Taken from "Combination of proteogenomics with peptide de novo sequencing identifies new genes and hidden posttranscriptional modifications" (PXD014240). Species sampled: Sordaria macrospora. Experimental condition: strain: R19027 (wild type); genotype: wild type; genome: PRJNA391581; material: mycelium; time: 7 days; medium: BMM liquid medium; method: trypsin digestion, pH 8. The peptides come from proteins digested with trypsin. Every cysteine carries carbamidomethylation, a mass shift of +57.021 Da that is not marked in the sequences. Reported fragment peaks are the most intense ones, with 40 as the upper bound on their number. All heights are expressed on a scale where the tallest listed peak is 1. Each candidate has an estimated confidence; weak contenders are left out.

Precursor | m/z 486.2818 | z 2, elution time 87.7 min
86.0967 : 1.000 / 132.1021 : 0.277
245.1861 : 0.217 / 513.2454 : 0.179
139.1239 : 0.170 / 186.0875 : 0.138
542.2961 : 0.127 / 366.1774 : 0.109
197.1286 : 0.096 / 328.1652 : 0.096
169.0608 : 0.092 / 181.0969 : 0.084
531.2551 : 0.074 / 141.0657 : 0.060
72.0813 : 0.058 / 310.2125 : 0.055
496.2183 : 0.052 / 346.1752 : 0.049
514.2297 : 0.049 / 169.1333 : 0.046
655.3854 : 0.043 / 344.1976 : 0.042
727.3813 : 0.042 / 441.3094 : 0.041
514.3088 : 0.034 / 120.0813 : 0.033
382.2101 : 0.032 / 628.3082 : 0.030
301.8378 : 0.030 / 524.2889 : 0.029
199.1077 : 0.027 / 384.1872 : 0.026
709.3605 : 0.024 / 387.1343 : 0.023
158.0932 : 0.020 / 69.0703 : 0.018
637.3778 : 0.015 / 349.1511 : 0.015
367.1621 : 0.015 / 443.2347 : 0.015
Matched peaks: 72.0813 is imm. V; 86.0967 is imm. L/I; 120.0813 is imm. F; 132.1021 is y_1; 158.0932 is a_2; 169.0608 is b_2-NH3; 169.1333 is internal PV-CO; 181.0969 is internal PT-H2O; 186.0875 is b_2; 197.1286 is internal PV; 199.1077 is internal PT; 245.1861 is y_2; 310.2125 is internal PVI; 328.1652 is internal PTF-H2O; 344.1976 is internal FPV; 346.1752 is internal PTF; 366.1774 is b_4-H2O; 367.1621 is b_4-NH3; 384.1872 is b_4; 441.3094 is y_4; 513.2454 is b_5-H2O; 514.2297 is b_5-NH3; 531.2551 is b_5; 542.2961 is internal PTFPV; 628.3082 is b_6; 655.3854 is internal PTFPVI; 709.3605 is b_7-H2O; 727.3813 is b_7
Rank 1: ANPTFPVIL (prob. 0.99)
Modifications: none
Bond coverage: 6 of 8
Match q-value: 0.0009
Protein: Fatty acid synthase subunit beta (SMACR_00840, A0A8S8ZKQ6)
Peptide ends: one end was not made by the enzyme
Order not shown by the fragments: A1-N2, P3-T4